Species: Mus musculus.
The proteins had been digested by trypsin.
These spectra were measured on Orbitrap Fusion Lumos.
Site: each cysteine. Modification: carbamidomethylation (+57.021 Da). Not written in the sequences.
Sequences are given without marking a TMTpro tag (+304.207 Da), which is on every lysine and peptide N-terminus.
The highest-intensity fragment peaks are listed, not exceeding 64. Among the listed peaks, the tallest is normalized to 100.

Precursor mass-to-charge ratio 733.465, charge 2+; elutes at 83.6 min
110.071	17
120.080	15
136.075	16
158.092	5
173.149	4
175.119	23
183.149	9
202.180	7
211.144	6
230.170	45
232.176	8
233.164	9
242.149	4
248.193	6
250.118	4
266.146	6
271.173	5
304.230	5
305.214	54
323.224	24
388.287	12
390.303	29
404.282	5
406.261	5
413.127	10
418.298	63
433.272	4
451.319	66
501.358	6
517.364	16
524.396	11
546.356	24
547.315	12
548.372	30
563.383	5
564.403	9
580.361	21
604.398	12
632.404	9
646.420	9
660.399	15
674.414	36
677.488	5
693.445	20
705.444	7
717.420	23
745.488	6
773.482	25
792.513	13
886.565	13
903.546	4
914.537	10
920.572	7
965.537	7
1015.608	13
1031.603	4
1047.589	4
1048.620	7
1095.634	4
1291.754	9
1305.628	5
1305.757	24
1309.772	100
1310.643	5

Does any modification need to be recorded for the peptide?
No reportable modification.

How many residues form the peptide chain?
7 amino acid residues.

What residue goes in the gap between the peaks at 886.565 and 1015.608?
The observed gap, 129.043, agrees with the residue mass of glutamate (E), 129.043.

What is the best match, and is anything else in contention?
* LQQVLEK (confident, 99%)

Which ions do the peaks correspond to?
whole tag: 305.21
a1: 390.30
b1: 418.30
y1: 451.32
b2: 546.36
y2: 580.36
a3: 646.42
b3: 674.41
y3: 693.45
a4: 745.49
b4: 773.48
y4: 792.51
b5: 886.57
y5-NH3: 903.55
y5: 920.57
b6: 1015.61
y6-NH3: 1031.60

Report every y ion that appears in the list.
y1, y2, y3, y4 and y5.

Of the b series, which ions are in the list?
b1, b2, b3, b4, b5 and b6.

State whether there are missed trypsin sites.
Zero missed sites.